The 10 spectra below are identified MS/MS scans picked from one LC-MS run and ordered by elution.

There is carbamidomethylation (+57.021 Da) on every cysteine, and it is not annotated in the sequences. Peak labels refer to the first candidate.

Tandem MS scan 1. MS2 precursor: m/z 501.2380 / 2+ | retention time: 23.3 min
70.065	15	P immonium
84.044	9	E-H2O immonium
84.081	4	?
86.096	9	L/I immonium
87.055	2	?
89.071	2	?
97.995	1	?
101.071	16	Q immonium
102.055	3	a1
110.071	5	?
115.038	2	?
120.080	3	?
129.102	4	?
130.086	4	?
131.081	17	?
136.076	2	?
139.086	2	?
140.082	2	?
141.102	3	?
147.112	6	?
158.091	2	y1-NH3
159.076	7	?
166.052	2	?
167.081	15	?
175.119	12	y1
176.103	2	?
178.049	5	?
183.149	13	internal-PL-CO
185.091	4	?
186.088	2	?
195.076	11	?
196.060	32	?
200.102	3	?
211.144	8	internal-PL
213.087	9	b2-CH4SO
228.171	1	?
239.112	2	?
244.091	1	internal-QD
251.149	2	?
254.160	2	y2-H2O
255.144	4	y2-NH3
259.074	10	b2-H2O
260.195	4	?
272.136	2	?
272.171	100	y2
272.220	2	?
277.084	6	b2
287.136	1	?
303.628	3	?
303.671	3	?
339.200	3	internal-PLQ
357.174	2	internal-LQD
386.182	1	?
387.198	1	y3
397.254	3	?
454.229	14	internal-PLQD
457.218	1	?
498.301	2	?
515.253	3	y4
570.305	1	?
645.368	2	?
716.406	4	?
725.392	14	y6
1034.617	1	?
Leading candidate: EM[Oxidation]PLQDPR
Confidence: 99%
Likely co-fragmented peptide: SAQAFTHLK (2+, m/z 501.77): y1 (147.112), b2 (159.076), y2 (260.195), b3 (287.136), y3 (397.254), y4 (498.301), y5 (645.368), y6 (716.406)

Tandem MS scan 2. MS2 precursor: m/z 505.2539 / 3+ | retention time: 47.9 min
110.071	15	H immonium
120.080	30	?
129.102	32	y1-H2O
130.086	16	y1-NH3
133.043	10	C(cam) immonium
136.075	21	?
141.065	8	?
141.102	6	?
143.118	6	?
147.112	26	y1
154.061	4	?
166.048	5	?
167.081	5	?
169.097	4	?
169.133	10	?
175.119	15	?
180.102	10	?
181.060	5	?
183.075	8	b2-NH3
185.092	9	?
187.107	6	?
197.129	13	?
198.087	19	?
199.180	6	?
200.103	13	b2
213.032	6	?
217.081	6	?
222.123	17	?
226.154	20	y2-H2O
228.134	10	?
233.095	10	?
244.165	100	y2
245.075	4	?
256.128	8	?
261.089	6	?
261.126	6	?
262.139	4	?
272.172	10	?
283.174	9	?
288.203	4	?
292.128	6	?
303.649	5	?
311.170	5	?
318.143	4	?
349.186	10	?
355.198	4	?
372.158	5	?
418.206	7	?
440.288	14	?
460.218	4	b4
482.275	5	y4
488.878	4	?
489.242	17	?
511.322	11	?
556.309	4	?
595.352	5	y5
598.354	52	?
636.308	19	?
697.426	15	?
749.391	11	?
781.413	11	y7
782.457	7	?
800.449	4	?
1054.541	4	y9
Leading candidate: AQIM[Oxidation]LCGEITHPK
Confidence: 99%

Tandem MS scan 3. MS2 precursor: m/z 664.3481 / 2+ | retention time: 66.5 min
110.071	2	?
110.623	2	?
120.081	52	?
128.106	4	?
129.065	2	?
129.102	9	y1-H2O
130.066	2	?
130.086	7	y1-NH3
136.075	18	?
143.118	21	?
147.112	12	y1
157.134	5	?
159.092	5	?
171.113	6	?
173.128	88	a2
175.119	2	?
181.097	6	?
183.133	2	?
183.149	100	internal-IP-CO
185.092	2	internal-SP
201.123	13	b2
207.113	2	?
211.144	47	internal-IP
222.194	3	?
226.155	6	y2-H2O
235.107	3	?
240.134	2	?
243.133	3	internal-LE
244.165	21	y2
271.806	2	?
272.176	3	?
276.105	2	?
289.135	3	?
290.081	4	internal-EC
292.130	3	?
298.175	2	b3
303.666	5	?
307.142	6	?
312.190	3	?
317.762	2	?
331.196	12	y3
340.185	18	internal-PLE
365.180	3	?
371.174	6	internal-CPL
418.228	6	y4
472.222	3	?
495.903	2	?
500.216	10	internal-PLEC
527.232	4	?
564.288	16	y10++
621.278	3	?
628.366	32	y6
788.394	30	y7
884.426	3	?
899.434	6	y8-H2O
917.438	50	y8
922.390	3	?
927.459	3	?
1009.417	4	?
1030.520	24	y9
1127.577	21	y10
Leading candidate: SIPLECPLSSPK
Confidence: 99%

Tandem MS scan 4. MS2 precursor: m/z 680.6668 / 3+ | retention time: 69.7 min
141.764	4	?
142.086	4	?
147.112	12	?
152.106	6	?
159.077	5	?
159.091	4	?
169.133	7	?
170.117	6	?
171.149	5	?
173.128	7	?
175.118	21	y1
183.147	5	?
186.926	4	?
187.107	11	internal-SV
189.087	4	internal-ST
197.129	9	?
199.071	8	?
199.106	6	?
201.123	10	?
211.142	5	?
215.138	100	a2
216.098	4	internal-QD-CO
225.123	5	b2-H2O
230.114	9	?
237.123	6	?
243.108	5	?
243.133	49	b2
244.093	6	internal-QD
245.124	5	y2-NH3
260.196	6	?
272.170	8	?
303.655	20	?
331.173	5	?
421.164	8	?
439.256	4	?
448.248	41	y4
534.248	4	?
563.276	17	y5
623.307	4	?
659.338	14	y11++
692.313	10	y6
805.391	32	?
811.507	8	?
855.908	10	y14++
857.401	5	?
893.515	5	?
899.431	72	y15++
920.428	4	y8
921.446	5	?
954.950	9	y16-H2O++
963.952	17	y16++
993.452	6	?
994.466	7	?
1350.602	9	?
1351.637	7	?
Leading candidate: LESTYEIRQDIEDSVSR
Confidence: 99%

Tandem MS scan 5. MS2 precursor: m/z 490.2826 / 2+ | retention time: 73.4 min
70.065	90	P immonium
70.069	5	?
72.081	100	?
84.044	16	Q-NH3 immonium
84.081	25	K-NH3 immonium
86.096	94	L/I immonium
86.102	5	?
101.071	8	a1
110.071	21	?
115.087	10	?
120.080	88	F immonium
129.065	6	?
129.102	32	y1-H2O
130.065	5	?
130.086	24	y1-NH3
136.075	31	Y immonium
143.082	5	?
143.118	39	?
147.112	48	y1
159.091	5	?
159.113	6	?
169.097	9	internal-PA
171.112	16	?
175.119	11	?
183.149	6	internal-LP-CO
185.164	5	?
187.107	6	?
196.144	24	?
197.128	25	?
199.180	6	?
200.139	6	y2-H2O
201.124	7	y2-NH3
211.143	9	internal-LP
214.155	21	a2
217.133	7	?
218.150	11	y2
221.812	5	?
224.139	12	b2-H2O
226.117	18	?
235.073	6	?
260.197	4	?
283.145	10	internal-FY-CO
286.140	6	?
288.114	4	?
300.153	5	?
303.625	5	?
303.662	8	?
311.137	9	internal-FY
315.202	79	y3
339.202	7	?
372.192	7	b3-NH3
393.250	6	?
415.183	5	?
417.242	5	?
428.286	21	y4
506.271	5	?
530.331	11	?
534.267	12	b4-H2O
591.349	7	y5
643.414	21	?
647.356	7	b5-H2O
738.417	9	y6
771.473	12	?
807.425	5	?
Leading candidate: QLFYLPAK
Confidence: 99%

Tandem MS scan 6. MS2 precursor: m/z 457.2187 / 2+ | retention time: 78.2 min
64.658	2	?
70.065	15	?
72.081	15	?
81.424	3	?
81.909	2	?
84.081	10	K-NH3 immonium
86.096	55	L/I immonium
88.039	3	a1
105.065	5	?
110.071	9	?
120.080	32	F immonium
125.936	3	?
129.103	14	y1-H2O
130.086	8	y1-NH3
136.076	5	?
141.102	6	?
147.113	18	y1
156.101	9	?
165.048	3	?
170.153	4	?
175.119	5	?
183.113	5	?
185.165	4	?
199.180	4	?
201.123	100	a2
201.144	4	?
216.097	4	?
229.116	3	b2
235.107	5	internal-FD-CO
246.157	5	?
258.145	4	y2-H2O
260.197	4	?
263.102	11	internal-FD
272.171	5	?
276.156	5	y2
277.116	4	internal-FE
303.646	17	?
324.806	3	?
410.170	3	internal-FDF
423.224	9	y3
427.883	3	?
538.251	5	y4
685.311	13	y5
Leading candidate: DIFDFEK
Confidence: 99%

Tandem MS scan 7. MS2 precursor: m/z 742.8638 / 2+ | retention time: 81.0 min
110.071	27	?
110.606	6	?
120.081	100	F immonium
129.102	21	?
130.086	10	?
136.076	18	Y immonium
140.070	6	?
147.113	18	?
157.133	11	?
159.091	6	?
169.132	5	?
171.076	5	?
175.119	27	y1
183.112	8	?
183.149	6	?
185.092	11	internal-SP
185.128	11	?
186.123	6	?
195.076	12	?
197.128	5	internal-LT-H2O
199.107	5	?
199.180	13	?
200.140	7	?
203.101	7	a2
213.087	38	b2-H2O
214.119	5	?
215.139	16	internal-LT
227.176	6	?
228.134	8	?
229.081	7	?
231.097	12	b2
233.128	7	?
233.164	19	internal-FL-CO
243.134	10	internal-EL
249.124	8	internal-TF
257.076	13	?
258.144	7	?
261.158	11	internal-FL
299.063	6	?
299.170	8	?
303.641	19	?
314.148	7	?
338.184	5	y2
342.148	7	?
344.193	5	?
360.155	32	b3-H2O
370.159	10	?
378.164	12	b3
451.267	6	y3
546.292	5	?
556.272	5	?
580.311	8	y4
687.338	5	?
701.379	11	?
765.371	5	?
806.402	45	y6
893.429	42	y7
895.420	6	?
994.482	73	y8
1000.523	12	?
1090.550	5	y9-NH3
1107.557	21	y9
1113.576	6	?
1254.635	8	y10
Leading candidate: ETFLTSPEELYR
Confidence: 99%

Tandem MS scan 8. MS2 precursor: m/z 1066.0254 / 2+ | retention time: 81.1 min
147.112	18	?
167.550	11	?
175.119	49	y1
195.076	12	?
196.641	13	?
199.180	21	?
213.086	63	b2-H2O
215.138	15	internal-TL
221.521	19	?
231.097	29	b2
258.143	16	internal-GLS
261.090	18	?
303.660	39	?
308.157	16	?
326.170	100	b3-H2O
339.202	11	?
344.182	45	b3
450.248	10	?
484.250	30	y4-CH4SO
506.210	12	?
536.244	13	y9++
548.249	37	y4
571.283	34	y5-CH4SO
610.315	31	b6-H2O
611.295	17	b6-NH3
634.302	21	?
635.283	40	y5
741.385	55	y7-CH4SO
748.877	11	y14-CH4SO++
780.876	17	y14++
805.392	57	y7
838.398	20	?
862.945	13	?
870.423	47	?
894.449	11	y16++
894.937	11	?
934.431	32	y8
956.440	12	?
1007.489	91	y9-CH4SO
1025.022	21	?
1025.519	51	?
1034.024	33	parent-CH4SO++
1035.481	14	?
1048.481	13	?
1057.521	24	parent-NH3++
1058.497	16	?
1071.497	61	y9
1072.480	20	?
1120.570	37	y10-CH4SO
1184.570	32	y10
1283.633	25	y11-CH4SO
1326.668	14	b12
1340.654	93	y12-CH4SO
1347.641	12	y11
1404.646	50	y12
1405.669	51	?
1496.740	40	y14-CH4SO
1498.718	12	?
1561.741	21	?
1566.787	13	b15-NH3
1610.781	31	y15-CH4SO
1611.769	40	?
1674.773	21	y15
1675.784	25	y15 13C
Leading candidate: ETLLNGVGYLHEGLSPM[Oxidation]ER
Confidence: 99%

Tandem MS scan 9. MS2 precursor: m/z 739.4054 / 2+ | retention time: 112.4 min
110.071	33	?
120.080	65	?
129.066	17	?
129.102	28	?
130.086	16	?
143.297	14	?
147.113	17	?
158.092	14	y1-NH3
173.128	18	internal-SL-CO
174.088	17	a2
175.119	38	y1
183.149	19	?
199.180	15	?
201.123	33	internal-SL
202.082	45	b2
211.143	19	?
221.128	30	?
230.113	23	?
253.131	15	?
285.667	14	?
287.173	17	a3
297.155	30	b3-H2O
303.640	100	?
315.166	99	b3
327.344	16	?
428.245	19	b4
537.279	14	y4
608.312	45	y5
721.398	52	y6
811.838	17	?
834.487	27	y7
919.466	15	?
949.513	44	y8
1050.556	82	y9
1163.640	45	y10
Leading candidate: NSLLTDIIAAYQR
Confidence: 99%

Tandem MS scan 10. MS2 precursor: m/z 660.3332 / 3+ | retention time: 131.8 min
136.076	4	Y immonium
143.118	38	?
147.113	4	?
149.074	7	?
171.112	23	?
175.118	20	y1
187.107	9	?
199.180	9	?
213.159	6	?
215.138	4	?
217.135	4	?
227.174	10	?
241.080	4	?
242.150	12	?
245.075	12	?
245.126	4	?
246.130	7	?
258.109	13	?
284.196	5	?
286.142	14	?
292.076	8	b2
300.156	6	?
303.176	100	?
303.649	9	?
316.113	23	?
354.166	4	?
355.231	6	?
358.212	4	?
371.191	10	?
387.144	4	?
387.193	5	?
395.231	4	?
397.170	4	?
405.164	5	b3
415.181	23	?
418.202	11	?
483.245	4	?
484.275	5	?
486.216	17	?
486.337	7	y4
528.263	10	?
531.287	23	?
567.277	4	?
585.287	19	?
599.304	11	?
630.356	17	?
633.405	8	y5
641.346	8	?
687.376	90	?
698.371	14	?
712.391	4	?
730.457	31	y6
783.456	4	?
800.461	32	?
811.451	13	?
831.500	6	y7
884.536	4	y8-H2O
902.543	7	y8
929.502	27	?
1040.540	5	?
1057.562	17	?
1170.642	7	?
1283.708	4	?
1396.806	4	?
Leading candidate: MCLYFGSAFATPFLVVR
Confidence: 90%
Likely co-fragmented peptide: AVDEAVILLQEIGVLDQR (3+, m/z 661.04): b2 (171.112), y2 (303.176), b4 (415.181), y3 (418.202), b5 (486.216), y4 (531.287), b6 (585.287), y5 (630.356), y6 (687.376), b7 (698.371), y7 (800.461), b8 (811.451), y8 (929.502), y9 (1057.562), y10 (1170.642), y12 (1396.806)

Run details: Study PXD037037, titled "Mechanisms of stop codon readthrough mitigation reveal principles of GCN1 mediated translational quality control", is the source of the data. The study covers Caenorhabditis elegans and Homo sapiens. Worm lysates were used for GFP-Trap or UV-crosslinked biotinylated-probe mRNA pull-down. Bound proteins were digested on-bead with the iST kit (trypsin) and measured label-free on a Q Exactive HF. The peptides result from digestion with trypsin. Mass spectrometer: Q Exactive HF. Fragmentation method: HCD.